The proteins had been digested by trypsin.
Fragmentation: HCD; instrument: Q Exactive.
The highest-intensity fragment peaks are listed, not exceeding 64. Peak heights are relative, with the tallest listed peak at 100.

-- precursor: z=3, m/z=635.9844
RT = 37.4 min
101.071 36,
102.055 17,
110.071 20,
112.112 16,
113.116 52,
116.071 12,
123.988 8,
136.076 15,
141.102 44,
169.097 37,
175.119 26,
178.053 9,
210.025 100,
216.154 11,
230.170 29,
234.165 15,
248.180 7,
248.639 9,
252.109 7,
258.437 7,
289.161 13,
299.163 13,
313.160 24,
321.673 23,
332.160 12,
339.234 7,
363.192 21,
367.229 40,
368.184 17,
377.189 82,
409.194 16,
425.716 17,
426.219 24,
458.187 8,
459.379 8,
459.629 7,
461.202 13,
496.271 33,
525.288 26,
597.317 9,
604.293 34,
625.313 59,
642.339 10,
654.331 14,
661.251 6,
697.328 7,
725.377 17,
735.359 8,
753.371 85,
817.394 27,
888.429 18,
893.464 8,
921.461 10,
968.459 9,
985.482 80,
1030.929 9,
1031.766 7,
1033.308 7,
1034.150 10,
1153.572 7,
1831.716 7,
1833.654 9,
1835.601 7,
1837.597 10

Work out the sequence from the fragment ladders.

The 3+ precursor ion, m/z 635.9844, has neutral mass 1904.931 Da.

y ladder, read from the C-terminal end, beginning with water plus a proton (19.018):
y1 175.119: +156.101 = R
y2 289.161: +114.042 = N
y3 426.219: +137.058 = H
y4 525.288: +99.069 = V
y5 654.331: +129.043 = E
y6 817.394: +163.063 = Y
y7 888.429: +71.035 = A
y8 985.482: +97.053 = P
y10 1153.572: +168.090 = a mass that would fit A + P
From the end of the y ladder to the whole peptide (MH+): 752.37 = unidentified residues

Stepping through the b ions from the N-terminus, beginning from a proton (1.007):
b1 367.229: +366.222 = H with the terminal +229.16
b2 496.271: +129.042 = E
b3 625.313: +129.042 = E
b4 753.371: +128.058 = Q
b6 921.461: +168.090 = a mass that would fit A + P

The steps fix [+229.1629]-HEEQ[gap 168.090]PAYEVHNR, where a mass stands for residues that they leave open.

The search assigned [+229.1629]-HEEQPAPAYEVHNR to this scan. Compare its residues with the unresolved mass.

Gap 168.090 -> PA (168.090)
The peptide's calculated mass is 1904.933 Da.

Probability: 99%
What each peak is: 753.371 = b4; 377.189 = b4^2+; 985.482 = y8; 625.313 = b3; 141.102 = PA-CO internal; 367.229 = b1; 169.097 = PA internal; 101.071 = immonium Q; 496.271 = b2; 230.170 = whole tag; 817.394 = y6; 525.288 = y4; 175.119 = y1; 313.160 = b3^2+; 426.219 = y3; 110.071 = immonium H; 888.429 = y7; 725.377 = a4; 425.716 = b5^2+; 102.055 = immonium E; 368.184 = b4-H2O^2+; 136.076 = immonium Y; 654.331 = y5; 461.202 = PAYE internal; 289.161 = y2; 332.160 = PAY internal; 921.461 = b6; 968.459 = y8-NH3; 248.639 = b2^2+; 597.317 = a3; 893.464 = a6; 735.359 = b4-H2O; 1153.572 = y10; 252.109 = HN internal; 339.234 = a1; 697.328 = y12-NH3^2+